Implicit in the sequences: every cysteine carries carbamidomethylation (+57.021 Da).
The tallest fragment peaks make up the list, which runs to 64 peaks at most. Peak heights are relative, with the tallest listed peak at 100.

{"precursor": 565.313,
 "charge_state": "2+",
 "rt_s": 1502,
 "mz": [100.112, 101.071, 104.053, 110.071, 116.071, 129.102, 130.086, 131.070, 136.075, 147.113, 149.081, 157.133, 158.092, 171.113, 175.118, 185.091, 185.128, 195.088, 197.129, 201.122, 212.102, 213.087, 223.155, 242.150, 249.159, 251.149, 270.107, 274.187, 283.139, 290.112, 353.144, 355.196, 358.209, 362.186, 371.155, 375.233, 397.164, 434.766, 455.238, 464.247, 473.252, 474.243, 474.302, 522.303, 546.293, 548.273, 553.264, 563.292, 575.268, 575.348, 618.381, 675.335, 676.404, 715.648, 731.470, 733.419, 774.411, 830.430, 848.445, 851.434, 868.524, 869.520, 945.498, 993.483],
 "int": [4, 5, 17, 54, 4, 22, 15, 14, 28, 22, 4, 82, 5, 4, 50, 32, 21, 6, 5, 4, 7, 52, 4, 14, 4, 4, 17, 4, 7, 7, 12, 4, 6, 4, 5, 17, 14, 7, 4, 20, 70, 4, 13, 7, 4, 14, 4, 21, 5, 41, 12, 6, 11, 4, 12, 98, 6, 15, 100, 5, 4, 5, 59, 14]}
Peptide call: ALPDGTTVTVR (secure, 99%)
Calculated monoisotopic mass: 1128.6139 Da
Intensity explained: 63%
Protein's organism: Homo sapiens
Residues whose order the peaks leave open: A1-L2
Fragment annotation:
y1 175.12
y2 274.19
y3 375.23
y4 474.30
y5 575.35
y6 676.40
y7 733.42
y8 848.45
y9 945.50
y9++ 473.25
b2 185.13
y1-NH3 158.09
y3-NH3 358.21
y8-H2O 830.43
y9-H2O++ 464.25
a2 157.13
int. PD-CO 185.09
int. TV 201.12
int. PD 213.09
int. PDG 270.11
int. PDGT 371.16

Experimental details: Biological source: Homo sapiens. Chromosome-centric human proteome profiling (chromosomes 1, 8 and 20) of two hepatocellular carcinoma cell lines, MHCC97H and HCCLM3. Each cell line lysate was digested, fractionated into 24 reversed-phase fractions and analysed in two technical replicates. Sample details: run type: fraction series; strain: MHCC97H; material: cells; health: hepatocellular carcinoma; method: Q Exactive, data-dependent LC-MS/MS. Method used for fragmentation: HCD.